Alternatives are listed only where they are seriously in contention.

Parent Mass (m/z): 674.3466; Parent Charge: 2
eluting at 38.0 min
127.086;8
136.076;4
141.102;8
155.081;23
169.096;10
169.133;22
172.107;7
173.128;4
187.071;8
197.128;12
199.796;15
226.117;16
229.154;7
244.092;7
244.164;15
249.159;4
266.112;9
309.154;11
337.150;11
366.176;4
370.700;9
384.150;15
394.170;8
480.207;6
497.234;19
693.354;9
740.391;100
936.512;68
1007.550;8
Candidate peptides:
1. GEGPAPVPNGDLPK (fairly high)
Chemical formula: C59H94N16O20 | Calculated monoisotopic mass: 1346.6830 Da | Intensity explained: 79% | Cleavages seen: 6 of 13 | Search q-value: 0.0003 | Measured neutral mass: 1346.679 Da | Stretches of unproven order: G1-E2, P6-V7, P8-L12, P13-K14
Peak annotations: y2 = 244.164, y7 = 740.391, y7^2 = 370.700, y9 = 936.512, y10 = 1007.550, b2 = 187.071, b3 = 244.092, b5-18 = 394.170, int GP-28 = 127.086, int PA-28 = 141.102, int GP = 155.081, int PA = 169.096, int PV-28 = 169.133, int PV = 197.128, int GPA = 226.117, int PNGD = 384.150, int PNGDL = 497.234

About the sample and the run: The sample comes from Bos taurus. Cells incubated 12 h in RPMI with 20% EV-depleted FCS; EV isolated from supernatant by ultracentrifugation, trypsin-digested; nanoLC-MS/MS on Q Exactive HF with Ultimate 3000; label-free quantification in Progenesis QI, Mascot search. Digested with trypsin.